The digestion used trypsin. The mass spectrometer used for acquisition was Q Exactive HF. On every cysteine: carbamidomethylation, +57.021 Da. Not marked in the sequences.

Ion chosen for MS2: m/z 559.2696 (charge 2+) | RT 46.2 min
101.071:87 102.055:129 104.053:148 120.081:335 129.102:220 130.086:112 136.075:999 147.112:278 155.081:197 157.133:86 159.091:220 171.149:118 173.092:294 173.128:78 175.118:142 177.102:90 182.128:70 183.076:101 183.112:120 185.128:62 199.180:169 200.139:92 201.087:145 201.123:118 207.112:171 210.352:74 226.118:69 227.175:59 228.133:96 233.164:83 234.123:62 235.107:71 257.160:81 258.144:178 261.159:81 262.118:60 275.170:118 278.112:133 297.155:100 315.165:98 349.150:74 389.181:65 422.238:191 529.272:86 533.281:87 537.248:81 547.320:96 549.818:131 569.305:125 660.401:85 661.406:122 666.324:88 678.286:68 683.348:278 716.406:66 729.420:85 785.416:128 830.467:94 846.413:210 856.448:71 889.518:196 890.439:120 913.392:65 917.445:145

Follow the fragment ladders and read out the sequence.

Precursor m/z 559.2696 at 2+ works out to 1116.525 Da neutral mass.

Stepping through the y ions from the C-terminus, beginning from water plus a proton (19.018):
y1 147.112: +128.094 = K
y2 275.170: +128.058 = Q
y3 422.238: +147.068 = F
y4 569.305: +147.067 = F
y5 683.348: +114.043 = N
y6 846.413: +163.065 = Y
y7 917.445: +71.032 = A
Last y ion to MH+: 200.09 = perhaps A + E (order unknown)

Sequence with mass gaps: {200.09}AYNFFQK.

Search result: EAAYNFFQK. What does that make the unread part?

Gap 200.09 -> EA (200.080)
Whole peptide: calculated 1116.524 Da, measured 1116.525.

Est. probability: 99%
Fragment matches: 101.071 = immonium Q | 102.055 = a1 | 120.081 = immonium F | 129.102 = y1-H2O | 130.086 = y1-NH3 | 136.075 = immonium Y | 147.112 = y1 | 173.092 = a2 | 183.076 = b2-H2O | 201.087 = b2 | 207.112 = AY-CO internal | 234.123 = NF-CO internal | 235.107 = AY internal | 257.160 = y2-H2O | 258.144 = y2-NH3 | 262.118 = NF internal | 275.170 = y2 | 278.112 = YN internal | 349.150 = AYN internal | 422.238 = y3 | 569.305 = y4 | 666.324 = y5-NH3 | 678.286 = b6-H2O | 683.348 = y5 | 846.413 = y6 | 917.445 = y7